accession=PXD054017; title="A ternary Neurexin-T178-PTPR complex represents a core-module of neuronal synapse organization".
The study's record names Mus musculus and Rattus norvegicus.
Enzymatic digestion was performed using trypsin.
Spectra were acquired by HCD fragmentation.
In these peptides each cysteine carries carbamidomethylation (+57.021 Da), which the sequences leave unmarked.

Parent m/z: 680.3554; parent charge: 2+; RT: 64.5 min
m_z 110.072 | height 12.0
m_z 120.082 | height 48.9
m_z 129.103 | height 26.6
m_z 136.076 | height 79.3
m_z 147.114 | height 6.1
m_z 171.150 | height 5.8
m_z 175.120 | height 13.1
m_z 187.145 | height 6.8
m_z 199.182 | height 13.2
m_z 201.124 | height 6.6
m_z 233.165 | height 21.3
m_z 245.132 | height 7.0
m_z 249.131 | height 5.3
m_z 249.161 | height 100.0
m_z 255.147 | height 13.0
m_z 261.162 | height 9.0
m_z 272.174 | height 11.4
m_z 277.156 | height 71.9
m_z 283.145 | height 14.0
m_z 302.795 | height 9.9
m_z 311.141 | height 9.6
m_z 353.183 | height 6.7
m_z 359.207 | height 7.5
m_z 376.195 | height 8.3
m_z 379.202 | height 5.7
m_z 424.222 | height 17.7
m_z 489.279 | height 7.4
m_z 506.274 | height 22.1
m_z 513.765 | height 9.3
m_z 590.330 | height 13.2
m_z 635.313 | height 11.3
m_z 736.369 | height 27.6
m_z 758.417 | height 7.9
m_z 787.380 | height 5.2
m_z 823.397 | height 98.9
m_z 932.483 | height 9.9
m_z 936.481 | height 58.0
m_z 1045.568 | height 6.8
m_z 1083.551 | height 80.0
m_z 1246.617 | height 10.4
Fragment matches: y1 (175.120), y2 (272.174), y3 (359.207), y4 (506.274), y5 (635.313), y6 (736.369), y7 (823.397), y8 (936.481), y9 (1083.551), y10 (1246.617), b2 (277.156), b3 (424.222), y2-NH3 (255.147), a2 (249.161), int LS (201.124), int FL-CO (233.165), int FL (261.162), int YF-CO (283.145), int YF (311.141), immonium F (120.082), immonium Y (136.076)
Proposed peptide: IYFLSTEFSPR
Estimated probability: 0.99
Modified residues: none
Mass error: +6.8 ppm
Explained intensity: 81%
Bond coverage: 10 of 10
Order not shown by the fragments: none